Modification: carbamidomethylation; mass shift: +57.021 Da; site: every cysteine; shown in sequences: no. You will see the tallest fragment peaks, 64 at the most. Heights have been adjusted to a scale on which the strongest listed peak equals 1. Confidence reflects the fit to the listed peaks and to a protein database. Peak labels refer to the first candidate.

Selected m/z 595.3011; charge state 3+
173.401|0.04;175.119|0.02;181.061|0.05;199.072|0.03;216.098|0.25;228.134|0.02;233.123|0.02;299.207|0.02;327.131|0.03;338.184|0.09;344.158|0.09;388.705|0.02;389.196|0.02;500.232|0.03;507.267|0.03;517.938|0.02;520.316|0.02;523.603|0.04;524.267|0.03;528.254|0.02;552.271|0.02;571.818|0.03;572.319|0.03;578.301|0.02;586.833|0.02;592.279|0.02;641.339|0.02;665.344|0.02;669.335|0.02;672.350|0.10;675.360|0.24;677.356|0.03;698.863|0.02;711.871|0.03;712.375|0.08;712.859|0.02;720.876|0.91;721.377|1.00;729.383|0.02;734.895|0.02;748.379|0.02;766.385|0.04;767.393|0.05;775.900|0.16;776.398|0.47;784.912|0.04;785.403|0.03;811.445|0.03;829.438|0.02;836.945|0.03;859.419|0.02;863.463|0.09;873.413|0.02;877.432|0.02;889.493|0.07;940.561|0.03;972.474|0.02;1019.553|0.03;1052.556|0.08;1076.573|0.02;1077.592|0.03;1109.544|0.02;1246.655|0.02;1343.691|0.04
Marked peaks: 175.119 y1 +R, 507.267 y4 +QFG, 578.301 y5 +A, 675.360 y6 +P, 338.184 y6^2, 388.705 y7^2 +T, 889.493 y8 +L, 1052.556 y9 +Y, 1343.691 y12 +PGH, 672.350 y12^2, 720.876 y13^2 +P, 784.912 y14^2 +Q, 523.603 y14^3, 216.098 b2 +SQ, 344.158 b3 +Q, 1109.544 b10, 711.871 y13-H2O^2, 775.900 y14-H2O^2, 199.072 b2-NH3, 327.131 b3-NH3, 389.196 internal PPGH, 665.344 internal PPGHYL, 669.335 internal PGHYLT, 721.377 y13^2 isotope
Ranking:
- SQQPPGHYLTPAQFGR | 0.99
Elemental formula: C80H118N24O23 | Explained intensity: 68% | Bond coverage: 10 of 15 | Source protein: Pseudomonalisin (pcp2, A0A0D8FUU4) | Residues: 65-80 | Taxon: Ferrimicrobium acidiphilum | Order taken from the database: S1-Q2, P5-H7, Q13-G15
Apparently also in the isolation window: TLHEYAGTVVAITHDR/3 at m/z 594.98, with 528.254 y4, 641.339 y5, 712.375 y6, 811.445 y7, 873.413 b8

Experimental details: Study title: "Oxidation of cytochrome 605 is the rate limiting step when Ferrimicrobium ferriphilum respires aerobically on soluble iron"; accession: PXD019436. Organism: Ferrimicrobium acidiphilum DSM 19497. Sample details: run type: fraction series; strain: DSM 19497; material: cells; fraction: basic reverse phase fraction 10. Protein cleavage by trypsin. The spectra come from Orbitrap Fusion, and fragmentation was by HCD.